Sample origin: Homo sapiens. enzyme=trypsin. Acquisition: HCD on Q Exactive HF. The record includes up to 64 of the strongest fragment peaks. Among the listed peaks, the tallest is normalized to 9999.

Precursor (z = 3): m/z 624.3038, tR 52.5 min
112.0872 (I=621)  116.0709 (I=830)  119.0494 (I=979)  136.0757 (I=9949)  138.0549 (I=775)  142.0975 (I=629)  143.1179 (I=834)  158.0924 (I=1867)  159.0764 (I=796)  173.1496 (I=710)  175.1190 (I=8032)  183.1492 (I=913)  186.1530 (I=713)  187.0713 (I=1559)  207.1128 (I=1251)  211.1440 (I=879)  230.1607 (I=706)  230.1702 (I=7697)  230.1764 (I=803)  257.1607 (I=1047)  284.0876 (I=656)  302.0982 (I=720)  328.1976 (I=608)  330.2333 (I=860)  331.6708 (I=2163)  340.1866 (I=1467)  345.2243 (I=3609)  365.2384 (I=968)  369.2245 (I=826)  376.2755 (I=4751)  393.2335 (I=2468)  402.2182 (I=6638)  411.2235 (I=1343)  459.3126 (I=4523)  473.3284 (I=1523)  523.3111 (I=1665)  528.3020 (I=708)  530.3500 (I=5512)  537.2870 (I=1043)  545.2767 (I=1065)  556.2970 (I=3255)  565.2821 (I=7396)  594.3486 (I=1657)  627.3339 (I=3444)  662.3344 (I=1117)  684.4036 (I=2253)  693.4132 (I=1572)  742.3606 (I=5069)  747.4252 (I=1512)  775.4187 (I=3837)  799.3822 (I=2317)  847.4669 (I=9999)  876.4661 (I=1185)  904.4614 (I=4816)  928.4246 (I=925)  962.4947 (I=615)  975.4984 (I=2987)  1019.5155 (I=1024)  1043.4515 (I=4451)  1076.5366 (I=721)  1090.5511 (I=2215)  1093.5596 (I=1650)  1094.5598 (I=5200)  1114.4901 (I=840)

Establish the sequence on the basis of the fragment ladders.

Precursor m/z 624.3038, charge 3+, neutral mass 1869.890 Da.

The y series is read from the C-terminus and starts from water plus a proton (19.018):
y1 376.2755: +357.2577 = K(+229.16)
y2 523.3111: +147.0356 = M(+15.99)
y3 594.3486: +71.0375 = A
Delta mass, final y ion to intact peptide (MH+): 1276.55 = a gap, not read here

From the N-terminus, the b series, with one proton (1.007) as its origin:
b1 393.2335: +392.2262 = Y with the terminal +229.16
b2 556.2970: +163.0635 = Y
b3 627.3339: +71.0369 = A
b4 742.3606: +115.0267 = D
b5 799.3822: +57.0216 = G
b6 928.4246: +129.0424 = E
b7 1043.4515: +115.0269 = D
b8 1114.4901: +71.0386 = A

Joining the ladders at b 1114.4901 and y 594.3486: 163.07 = Y

The matched peptide is (tmt)-YYADGEDAYAM(ox)K(tmt), calculated mass 1869.886 Da.

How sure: 99%
Peak labels: y1 376.2755 | y2 523.3111 | y3 594.3486 | b1 393.2335 | b2 556.2970 | b3 627.3339 | b4 742.3606 | b5 799.3822 | b6 928.4246 | b7 1043.4515 | b8 1114.4901 | y2-CH4SO 459.3126 | y3-CH4SO 530.3500 | y4-CH4SO 693.4132 | a1 365.2384 | a2 528.3020 | int DGE-H2O 284.0876 | int DGE 302.0982 | imm. Y 136.0757 | tag ion 230.1702
Probable co-eluting peptide: (tmt)-GDYPLEAVR, charge 2, m/z 624.84; its peaks: y1 175.1190 | y3 345.2243 | b2 402.2182 | b3 565.2821 | b4 662.3344 | y6 684.4036 | b5 775.4187 | y7 847.4669 | b6 904.4614 | y8 962.4947 | b7 975.4984